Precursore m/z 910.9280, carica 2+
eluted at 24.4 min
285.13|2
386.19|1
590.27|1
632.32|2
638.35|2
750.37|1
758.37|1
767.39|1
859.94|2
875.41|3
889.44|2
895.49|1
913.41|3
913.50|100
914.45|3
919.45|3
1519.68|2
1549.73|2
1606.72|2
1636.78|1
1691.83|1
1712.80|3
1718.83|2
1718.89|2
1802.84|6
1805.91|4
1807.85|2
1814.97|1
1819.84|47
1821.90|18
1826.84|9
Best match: FHTFVQDAESNPLC(cam)R
Confidence: 90%
Calculated monoisotopic mass: 1819.8312 Da; Precursor mass error: +5.6 ppm; Matched intensity: 5%; Bond coverage: 4 of 14; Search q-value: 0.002; Species: Mus musculus; Neutral mass: 1819.841 Da; Order not fixed by the main ion series: F1-H2, F4-V5, Q6-D7, A8-R15
Assignments: 285.13 b2, 386.19 b3, 632.32 b5, 875.41 b7, 1519.68 y13-17

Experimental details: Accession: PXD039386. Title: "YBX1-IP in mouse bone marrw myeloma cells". Taxonomy: Mus musculus. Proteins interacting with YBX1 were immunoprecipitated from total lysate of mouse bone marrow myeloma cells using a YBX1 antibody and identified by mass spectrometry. Conditions of this sample: material: bone marrow myeloma cells; treatment: immunoprecipitation with anti-YBX1 antibody; extract: YBX1 immunoprecipitate, in-gel trypsin digest. Cleaved with trypsin. Spectra from Q Exactive HF, fragmentation method CID.